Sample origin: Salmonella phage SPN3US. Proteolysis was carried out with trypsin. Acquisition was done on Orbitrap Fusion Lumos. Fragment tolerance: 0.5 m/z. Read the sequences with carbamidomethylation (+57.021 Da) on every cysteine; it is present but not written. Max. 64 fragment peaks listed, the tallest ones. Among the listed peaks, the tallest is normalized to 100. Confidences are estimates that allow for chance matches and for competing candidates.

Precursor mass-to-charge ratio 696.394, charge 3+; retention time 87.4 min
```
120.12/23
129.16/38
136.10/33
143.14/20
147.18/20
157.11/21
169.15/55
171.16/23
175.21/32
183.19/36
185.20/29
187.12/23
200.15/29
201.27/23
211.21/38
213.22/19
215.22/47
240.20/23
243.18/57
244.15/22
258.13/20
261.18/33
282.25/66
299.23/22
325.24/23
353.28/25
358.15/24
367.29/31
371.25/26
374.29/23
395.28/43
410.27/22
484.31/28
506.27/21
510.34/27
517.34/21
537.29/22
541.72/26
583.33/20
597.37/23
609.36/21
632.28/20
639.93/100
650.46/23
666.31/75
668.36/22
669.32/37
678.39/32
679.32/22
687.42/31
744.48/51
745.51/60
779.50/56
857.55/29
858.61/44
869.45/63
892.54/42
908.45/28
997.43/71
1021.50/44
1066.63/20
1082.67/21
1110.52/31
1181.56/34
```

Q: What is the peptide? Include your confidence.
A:
1) IEQLLNKNEILELYLNK, 0.99

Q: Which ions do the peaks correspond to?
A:
y1-H2O: 129.16
imm Y: 136.10
y1: 147.18
a2: 215.22
b2: 243.18
y2: 261.18
b3-H2O: 353.28
b3: 371.25
y3: 374.29
b4: 484.31
y4: 537.29
b9^2: 541.72
b5: 597.37
y5: 650.46
y6: 779.50
b14^2: 857.55
y7: 892.54
b9: 1082.67

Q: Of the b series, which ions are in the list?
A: b2, b3, b4, b5, b9 and b14.

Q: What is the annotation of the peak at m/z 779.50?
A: m/z 779.50 = y6; the last 6 residues (ELYLNK), charge 1+.

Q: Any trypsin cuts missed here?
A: Cleavage did not occur after K7; the total is 1.

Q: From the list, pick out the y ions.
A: y1, y2, y3, y4, y5, y6 and y7.